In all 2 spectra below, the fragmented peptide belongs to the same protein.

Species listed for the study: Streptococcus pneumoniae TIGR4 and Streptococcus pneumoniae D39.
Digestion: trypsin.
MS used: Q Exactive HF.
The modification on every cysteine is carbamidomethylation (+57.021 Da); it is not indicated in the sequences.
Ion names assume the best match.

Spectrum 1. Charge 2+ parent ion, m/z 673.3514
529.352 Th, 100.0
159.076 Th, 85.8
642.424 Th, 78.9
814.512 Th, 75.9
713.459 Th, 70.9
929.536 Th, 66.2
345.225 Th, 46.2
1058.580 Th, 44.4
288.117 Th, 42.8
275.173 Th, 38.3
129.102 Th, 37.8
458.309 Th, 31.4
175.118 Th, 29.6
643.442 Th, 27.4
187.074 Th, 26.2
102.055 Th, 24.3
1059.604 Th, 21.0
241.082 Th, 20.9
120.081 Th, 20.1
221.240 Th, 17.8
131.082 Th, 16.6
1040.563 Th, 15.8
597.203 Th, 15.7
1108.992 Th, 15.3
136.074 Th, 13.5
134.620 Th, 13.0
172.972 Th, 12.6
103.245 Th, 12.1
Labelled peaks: {"immonium E": 102.055, "a(2)": 131.082, "b(2)": 159.076, "y(1)": 175.118, "b(3)": 288.117, "y(3)": 345.225, "y(4)": 458.309, "y(5)": 529.352, "y(6)": 642.424, "y(7)": 713.459, "y(8)": 814.512, "y(9)": 929.536, "y(10)-H2O": 1040.563, "y(10)": 1058.580}
Best match: TGEEDTAIAIGLR (confidence 0.99)

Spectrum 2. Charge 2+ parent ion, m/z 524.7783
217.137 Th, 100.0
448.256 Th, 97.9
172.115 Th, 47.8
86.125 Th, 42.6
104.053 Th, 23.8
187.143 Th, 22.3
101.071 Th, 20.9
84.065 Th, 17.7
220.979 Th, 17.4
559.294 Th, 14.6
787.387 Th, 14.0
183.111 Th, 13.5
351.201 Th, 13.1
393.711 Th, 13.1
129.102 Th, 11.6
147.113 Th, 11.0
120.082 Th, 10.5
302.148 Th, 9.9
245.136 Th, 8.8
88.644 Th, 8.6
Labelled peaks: {"immonium Q": 101.071, "immonium M": 104.053, "immonium F": 120.082, "y(1)-H2O": 129.102, "y(1)": 147.113, "a(2)": 217.137, "b(2)": 245.136, "PGF internal": 302.148, "y(3)": 351.201, "y(7)-H2O²⁺": 393.711, "y(4)": 448.256, "y(5)-H2O": 559.294, "y(7)-NH3": 787.387}
Best match: MIQVEPGFK (confidence 0.99)

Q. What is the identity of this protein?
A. Amino acid ABC transporter, amino acid-binding protein/permease protein (SPD_0412, A0A0H2ZNS9, Streptococcus pneumoniae).

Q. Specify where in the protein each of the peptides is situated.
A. MIQVEPGFK (211-219), TGEEDTAIAIGLR (220-232).

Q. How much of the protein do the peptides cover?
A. 22 of 521 amino acid residues (4%).